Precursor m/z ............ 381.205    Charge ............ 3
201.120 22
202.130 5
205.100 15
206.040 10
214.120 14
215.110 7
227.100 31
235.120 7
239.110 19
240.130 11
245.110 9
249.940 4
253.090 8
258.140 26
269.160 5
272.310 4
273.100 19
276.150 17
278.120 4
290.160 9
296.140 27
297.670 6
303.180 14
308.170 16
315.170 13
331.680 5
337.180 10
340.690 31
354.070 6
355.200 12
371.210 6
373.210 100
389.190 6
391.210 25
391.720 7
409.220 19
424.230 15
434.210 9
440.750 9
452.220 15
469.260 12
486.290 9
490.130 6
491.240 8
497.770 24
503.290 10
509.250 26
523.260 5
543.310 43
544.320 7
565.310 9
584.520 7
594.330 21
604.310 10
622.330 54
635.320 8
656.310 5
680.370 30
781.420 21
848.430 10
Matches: {"FGGVTHGLPEK": 0.99}
Chemical formula: C52H80N14O15
Cleavages seen: 9 of 10
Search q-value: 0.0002
Species: Rattus norvegicus
Fragment annotation:
  205.100 b2
  214.120 internal GGV
  258.140 y2-H2O
  276.150 y2
  308.170 internal HGL
  331.680 y6-H2O^2
  340.690 y6^2
  355.200 y3-H2O
  373.210 y3
  391.210 y7^2
  409.220 internal THGL
  440.750 y8^2
  469.260 y9^2
  486.290 y4
  497.770 y10^2
  543.310 y5
  656.310 b7
  680.370 y6
  781.420 y7
  848.430 b9-H2O

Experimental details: The sample derives from Rattus norvegicus. Digestion enzyme: trypsin. What were the spectra measured on? Q Exactive HF-X.